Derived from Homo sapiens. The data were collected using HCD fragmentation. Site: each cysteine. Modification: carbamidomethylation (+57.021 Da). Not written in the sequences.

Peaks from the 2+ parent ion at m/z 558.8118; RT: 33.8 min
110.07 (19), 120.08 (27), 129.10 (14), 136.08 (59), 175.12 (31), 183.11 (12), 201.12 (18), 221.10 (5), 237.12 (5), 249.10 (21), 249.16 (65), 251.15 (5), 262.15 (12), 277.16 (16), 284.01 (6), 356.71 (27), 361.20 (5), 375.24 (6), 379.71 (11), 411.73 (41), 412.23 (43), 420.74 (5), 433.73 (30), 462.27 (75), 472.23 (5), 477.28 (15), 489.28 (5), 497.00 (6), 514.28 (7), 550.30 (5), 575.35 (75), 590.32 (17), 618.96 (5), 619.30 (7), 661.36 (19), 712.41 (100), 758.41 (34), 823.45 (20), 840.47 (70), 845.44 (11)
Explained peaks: y6 (712.41), y4 (462.27), y5 (575.35), y7 (840.47), a2 (249.16), Imm-Y (136.08), y7-NH3++ (412.23), y7-H2O++ (411.73), y1 (175.12), y6++ (356.71), Imm-H (110.07), internal-LS (201.12), b2 (277.16), y8++ (477.28), y2 (262.15), internal-LS-H2O (183.11), y3 (375.24), internal-HL (251.15), y7++ (420.74), p-NH3++ (550.30)
Suggested sequence: YLQHLSLSR
Confidence: 0.99
Formula: C50H81N15O14 | Monoisotopic mass: 1115.6087 Da | Protein match: S-phase kinase-associated protein 2 (SKP2, Q13309) | Protein's organism: Homo sapiens | Stretches of unproven order: none